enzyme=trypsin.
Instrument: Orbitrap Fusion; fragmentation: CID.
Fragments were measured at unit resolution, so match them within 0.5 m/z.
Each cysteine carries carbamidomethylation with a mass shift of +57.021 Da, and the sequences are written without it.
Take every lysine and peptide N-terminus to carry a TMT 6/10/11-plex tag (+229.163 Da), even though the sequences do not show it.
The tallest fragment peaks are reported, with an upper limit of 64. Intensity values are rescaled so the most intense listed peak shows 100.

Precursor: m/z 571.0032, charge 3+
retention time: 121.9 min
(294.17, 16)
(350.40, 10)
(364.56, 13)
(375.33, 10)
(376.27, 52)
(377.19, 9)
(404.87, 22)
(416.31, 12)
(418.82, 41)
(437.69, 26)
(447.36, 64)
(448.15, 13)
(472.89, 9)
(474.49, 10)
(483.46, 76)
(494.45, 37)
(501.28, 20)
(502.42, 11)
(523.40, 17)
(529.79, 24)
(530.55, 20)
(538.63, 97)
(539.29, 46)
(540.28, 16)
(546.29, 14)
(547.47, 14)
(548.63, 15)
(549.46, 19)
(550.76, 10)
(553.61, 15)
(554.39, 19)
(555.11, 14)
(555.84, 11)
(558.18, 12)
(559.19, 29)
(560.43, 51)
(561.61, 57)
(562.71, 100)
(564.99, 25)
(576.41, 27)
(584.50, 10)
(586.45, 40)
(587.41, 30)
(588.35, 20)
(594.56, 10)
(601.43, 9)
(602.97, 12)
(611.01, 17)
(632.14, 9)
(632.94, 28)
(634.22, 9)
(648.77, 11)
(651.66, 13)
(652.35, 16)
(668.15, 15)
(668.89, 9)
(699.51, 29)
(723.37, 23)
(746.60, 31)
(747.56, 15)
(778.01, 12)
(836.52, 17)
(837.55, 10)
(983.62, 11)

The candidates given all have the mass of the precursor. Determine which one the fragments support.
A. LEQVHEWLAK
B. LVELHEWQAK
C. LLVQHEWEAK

A, i.e. LEQVHEWLAK. For the b and y ions, the match counts are 12 for A, 4 for B and 6 for C.

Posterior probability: 98%
Matched peaks: 376.27 -> y1, 447.36 -> y2, 560.43 -> y3, 746.60 -> y4, 699.51 -> b4, 836.52 -> b5, 418.82 -> b5++, 483.46 -> b6++, 576.41 -> b7++, 632.94 -> b8++, 377.19 -> y1 M+1, 747.56 -> y4 M+1, 837.55 -> b5 M+1